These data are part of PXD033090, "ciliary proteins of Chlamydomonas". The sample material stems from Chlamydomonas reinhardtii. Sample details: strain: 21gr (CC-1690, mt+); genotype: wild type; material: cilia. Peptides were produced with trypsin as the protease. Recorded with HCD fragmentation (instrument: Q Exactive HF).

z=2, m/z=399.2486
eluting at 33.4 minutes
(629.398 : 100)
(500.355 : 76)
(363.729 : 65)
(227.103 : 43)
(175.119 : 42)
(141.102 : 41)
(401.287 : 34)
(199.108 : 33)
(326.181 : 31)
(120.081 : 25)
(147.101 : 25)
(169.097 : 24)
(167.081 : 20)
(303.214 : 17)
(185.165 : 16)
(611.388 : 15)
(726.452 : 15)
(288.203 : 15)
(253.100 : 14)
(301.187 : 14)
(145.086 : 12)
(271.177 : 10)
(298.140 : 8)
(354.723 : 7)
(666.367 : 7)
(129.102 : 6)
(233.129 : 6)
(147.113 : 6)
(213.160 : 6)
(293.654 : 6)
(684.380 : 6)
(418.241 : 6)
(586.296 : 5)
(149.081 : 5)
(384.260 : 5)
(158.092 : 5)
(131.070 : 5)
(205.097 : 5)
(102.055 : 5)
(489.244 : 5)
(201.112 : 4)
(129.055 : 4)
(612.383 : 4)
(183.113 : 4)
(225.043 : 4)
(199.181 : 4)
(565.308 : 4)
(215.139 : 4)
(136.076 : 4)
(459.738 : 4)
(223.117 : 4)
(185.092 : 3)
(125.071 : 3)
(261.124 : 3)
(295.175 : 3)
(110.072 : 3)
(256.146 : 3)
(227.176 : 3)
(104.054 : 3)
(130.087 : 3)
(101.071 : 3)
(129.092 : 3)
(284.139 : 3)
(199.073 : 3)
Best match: APEVLLR [99%]
Modified residues: none
Molecular formula: C36H64N10O10
Matched intensity: 65%
Bonds covered: 6 of 6
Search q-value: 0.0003
Fragment matches: {"102.055": "E immonium", "141.102": "a2", "158.092": "y1-NH3", "169.097": "b2", "175.119": "y1", "185.165": "int. VL-CO", "199.108": "int. PE-CO", "199.181": "int. LL-CO", "213.160": "int. VL", "227.103": "int. PE", "227.176": "int. LL", "271.177": "y2-NH3", "288.203": "y2", "298.140": "b3", "354.723": "y6-H2O++", "363.729": "y6++", "384.260": "y3-NH3", "401.287": "y3", "500.355": "y4", "611.388": "y5-H2O", "629.398": "y5", "726.452": "y6"}